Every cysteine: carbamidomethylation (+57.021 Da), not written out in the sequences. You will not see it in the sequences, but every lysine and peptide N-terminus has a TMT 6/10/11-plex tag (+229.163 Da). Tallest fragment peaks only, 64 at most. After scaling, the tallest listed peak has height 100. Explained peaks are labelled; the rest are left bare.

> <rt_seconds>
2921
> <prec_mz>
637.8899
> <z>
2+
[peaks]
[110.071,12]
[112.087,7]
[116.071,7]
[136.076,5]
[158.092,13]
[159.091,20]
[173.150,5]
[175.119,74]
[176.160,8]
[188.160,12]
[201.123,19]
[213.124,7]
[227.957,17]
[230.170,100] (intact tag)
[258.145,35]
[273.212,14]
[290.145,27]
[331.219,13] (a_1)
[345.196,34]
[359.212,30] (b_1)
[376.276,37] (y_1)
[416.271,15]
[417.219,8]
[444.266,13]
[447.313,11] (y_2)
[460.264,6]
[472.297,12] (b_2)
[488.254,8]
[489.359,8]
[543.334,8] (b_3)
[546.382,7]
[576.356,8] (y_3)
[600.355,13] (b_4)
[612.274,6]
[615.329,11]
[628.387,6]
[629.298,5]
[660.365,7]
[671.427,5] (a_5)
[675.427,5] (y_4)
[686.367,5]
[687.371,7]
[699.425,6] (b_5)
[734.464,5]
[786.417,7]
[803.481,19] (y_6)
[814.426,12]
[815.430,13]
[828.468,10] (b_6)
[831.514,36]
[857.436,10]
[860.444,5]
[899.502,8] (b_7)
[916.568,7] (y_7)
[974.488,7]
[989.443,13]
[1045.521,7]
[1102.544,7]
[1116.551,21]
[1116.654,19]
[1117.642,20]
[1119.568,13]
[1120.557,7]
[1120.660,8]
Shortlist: {"EIAGVEAK": "99%"}
Molecular formula: C51[13C]8H101N11[15N]2O17
Calculated mass: 1273.7647 Da
Intensity explained: 32%
Bonds covered: 7 of 7
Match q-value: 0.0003
Precursor neutral mass: 1273.765 Da

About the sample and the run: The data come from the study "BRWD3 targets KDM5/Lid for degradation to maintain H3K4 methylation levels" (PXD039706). Sample species: Drosophila melanogaster. Sample conditions: material: embryos; time: 18-24 h after egg laying; extract: anti-HA immunoprecipitation; mixed conditions: BRWD3-HA IP and Oregon-R control IP, 3 replicates each. Digested with trypsin. Acquired on Orbitrap Fusion with HCD.